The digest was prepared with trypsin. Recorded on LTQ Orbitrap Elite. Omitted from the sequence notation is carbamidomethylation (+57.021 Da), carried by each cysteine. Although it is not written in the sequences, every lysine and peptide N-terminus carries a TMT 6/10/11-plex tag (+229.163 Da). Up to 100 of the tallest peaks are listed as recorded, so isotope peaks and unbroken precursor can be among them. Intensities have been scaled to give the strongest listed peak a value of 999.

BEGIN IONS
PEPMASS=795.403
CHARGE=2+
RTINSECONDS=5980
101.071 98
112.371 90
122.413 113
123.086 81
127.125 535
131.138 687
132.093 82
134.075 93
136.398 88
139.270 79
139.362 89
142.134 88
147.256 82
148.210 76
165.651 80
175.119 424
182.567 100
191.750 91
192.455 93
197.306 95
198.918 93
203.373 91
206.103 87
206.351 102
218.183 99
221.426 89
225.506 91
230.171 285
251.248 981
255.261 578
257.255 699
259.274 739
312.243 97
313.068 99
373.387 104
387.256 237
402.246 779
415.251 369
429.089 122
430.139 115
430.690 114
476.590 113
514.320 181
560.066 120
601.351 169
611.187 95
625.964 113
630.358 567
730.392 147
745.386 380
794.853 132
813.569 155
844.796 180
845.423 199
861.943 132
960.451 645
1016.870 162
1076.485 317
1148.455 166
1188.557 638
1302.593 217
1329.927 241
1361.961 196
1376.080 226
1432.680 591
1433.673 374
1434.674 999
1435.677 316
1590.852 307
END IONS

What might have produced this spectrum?
GQVSEDDLDNLR
Chance of being right: 0.99

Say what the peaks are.
101.071,Imm-Q
127.125,reporter
131.138,reporter
175.119,y1
230.171,tag ion
387.256,a2
402.246,y3
415.251,b2
514.320,b3
601.351,b4
630.358,y5
730.392,b5
745.386,y6
845.423,b6
960.451,b7
1076.485,y9
1188.557,b9
1302.593,b10

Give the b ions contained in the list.
b2, b3, b4, b5, b6, b7, b9 and b10.

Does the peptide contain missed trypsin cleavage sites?
No missed cleavages.

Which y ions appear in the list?
y1, y3, y5, y6 and y9.